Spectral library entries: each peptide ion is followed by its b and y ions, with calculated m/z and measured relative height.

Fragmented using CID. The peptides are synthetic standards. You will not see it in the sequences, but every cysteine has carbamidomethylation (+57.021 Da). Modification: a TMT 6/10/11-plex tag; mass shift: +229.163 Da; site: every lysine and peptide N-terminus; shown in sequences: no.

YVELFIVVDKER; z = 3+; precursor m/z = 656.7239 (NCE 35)
331.213 65 y(3)++
388.727 5 y(4)++
393.234 15 b(1)+
438.261 7 y(5)++
487.795 21 y(6)++
492.302 9 b(2)+
544.337 9 y(7)++
617.871 7 y(8)++
621.345 33 b(3)+
661.419 12 y(3)+
674.414 28 y(9)++
734.429 39 b(4)+
738.935 12 y(10)++
776.446 19 y(4)+
788.469 36 y(11)++
833.005 13 b(10)++
875.515 23 y(5)+
881.497 56 b(5)+
897.526 100 b(11)++
974.583 21 y(6)+
994.581 35 b(6)+
1087.667 9 y(7)+
1093.650 11 b(7)+
1192.718 7 b(8)+
1234.736 4 y(8)+
1307.745 27 b(9)+
1347.820 1 y(9)+

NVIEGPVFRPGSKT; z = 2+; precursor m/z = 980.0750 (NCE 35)
344.213 26 b(1)+
443.282 36 b(2)+
477.323 2 y(2)+
511.303 1 y(7)++
556.366 33 b(3)+
564.355 2 y(3)+
609.364 2 y(9)++
621.377 4 y(4)+
637.875 54 y(10)++
669.890 2 b(10)++
685.408 65 b(4)+
698.401 2 b(11)++
702.396 4 y(11)++
718.430 38 y(5)+
741.917 2 b(12)++
742.430 22 b(5)+
758.938 12 y(12)++
808.472 9 y(13)++
839.482 6 b(6)+
874.531 14 y(6)+
920.546 100 b(13)++
938.551 16 b(7)+
1021.599 11 y(7)+
1085.619 9 b(8)+
1120.668 4 y(8)+
1217.720 20 y(9)+
1241.720 17 b(9)+
1274.742 87 y(10)+
1403.784 27 y(11)+
1482.827 3 b(12)+
1516.869 25 y(12)+
1615.937 9 y(13)+

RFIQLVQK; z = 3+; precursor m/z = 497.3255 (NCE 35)
188.642 2 y(1)++
193.639 6 b(1)++
252.671 9 y(2)++
267.173 7 b(2)++
302.205 5 y(3)++
323.716 7 b(3)++
376.276 70 y(1)+
386.271 5 b(1)+
387.745 69 b(4)++
422.776 2 y(5)++
444.287 100 b(5)++
479.318 58 y(6)++
504.334 88 y(2)+
533.340 3 b(2)+
557.850 46 b(7)++
603.403 63 y(3)+
646.424 9 b(3)+
716.487 24 y(4)+
774.482 17 b(4)+
844.545 2 y(5)+
887.566 22 b(5)+
957.629 3 y(6)+
986.635 11 b(6)+
1104.698 1 y(7)+
1114.693 3 b(7)+

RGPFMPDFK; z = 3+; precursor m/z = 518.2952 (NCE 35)
188.642 1 y(1)++
193.639 3 b(1)++
222.150 2 b(2)++
262.176 6 y(2)++
270.676 1 b(3)++
344.211 35 b(4)++
368.216 55 y(4)++
376.276 28 y(1)+
386.271 8 b(1)+
409.731 79 b(5)++
433.736 7 y(5)++
443.293 4 b(2)+
458.257 23 b(6)++
523.344 100 y(2)+
540.346 1 b(3)+
555.796 2 y(7)++
589.305 7 b(8)++
638.371 36 y(3)+
687.414 17 b(4)+
735.424 89 y(4)+
818.454 36 b(5)+
866.464 5 y(5)+
1013.533 1 y(6)+
1030.534 8 b(7)+
1167.607 1 y(8)+